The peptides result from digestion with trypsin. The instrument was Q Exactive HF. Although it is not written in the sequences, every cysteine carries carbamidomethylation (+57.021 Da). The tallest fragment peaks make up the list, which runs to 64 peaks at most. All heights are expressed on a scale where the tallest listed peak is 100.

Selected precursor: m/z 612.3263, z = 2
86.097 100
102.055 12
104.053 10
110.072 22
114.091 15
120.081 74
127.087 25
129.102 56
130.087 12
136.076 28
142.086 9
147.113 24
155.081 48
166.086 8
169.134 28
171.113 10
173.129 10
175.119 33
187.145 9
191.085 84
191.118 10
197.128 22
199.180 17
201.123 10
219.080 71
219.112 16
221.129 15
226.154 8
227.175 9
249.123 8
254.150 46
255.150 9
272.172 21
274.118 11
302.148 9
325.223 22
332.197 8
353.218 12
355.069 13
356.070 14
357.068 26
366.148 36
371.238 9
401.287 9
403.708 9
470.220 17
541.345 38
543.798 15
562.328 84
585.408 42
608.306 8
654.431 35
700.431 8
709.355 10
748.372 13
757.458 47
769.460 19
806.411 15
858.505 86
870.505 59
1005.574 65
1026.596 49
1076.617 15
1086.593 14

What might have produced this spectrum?
M(+15.99)AFTGDALLIR, probability 0.99

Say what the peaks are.
imm L/I (86.10) | imm M (104.05) | imm F (120.08) | b(2)-CH4SO+ (155.08) | y(1)+ (175.12) | a(2)+ (191.09) | internal-AF-CO (191.12) | internal-LL-CO (199.18) | b(2)+ (219.08) | internal-AF (219.11) | internal-FT-CO (221.13) | internal-LL (227.18) | internal-FT (249.12) | b(3)-CH4SO+ (302.15) | b(3)+ (366.15) | y(3)+ (401.29) | y(5)+ (585.41) | y(6)+ (700.43) | y(7)+ (757.46) | y(8)+ (858.51) | y(9)+ (1005.57) | y(10)+ (1076.62)
Apparently also in the isolation window: VPGVTDLGLVPR [z=2] - b(2)+ (197.13) | b(3)+ (254.15) | y(2)+ (272.17) | b(4)+ (353.22) | y(3)+ (371.24) | y(5)+ (541.35) | y(6)+ (654.43) | y(7)+ (769.46) | y(8)+ (870.51) | y(10)+ (1026.60)